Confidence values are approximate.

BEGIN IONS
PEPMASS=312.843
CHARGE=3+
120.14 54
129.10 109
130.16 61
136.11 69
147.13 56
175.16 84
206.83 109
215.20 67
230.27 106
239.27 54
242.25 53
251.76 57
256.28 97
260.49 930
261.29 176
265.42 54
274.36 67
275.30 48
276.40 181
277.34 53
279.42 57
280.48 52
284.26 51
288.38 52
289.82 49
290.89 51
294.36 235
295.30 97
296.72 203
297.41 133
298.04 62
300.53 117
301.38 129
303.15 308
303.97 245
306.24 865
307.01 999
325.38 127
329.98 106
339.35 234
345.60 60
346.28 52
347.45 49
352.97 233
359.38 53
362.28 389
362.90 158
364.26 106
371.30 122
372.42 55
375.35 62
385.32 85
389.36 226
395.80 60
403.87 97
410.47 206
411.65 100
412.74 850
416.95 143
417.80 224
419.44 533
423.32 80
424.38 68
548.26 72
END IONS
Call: VREYELK
Estimated probability: 0.99
Other candidates: -
Molecular formula: C42H69N11O13; Matched intensity: 31%; Backbone bonds with an ion: 6 of 6; Order not shown by the fragments: none
Peak assignments: 147.13 y1, 260.49 y2, 389.36 y3, 419.44 y6(2+), 256.28 b2, 385.32 b3, 548.26 b4, 339.35 b5(2+), 395.80 b6(2+), 307.01 parent-18(3+), 136.11 Imm-Y

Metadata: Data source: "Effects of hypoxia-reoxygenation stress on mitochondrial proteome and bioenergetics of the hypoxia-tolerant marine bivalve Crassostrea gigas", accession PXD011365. The sample material stems from Magallana gigas. Cleaved with trypsin. Fragments were measured at unit resolution, so match them within 0.5 m/z.